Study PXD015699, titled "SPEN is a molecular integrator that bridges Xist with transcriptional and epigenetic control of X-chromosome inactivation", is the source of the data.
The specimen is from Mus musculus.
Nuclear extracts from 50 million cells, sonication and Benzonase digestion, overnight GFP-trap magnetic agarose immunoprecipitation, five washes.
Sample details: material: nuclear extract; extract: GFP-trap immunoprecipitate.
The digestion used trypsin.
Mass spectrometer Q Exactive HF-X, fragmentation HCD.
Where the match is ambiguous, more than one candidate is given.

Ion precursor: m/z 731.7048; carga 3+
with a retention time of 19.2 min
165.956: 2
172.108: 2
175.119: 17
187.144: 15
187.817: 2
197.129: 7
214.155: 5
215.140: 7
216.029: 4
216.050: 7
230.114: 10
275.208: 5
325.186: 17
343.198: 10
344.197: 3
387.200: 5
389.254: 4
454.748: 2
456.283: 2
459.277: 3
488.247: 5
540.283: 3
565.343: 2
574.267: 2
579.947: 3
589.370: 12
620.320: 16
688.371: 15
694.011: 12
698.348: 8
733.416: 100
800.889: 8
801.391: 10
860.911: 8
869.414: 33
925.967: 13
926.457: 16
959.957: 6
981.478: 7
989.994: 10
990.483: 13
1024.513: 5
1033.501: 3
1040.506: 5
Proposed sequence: ITQIHENDRGSTHDSLNKK (0.90)
Modifications: none | Theoretical neutral mass: 2192.0934 Da | Precursor error: -0.4 ppm | Neutral mass: 2192.093 Da | Order taken from the database: E6-D14, S15-L16
Peak assignments:
- a2, 187.144
- b2-H2O, 197.129
- b2, 215.140
- y2, 275.208
- b3-H2O, 325.186
- b3, 343.198
- y3, 389.254
- b4, 456.283
- y5, 589.370
- y18^3, 694.011
- y14^2, 800.889
- y14^2 iso1, 801.391
- y15-NH3^2, 860.911
- y15^2, 869.414
- y16^2, 925.967
- b17^2, 959.957
- y17-NH3^2, 981.478
- y17^2, 989.994
- y18^2, 1040.506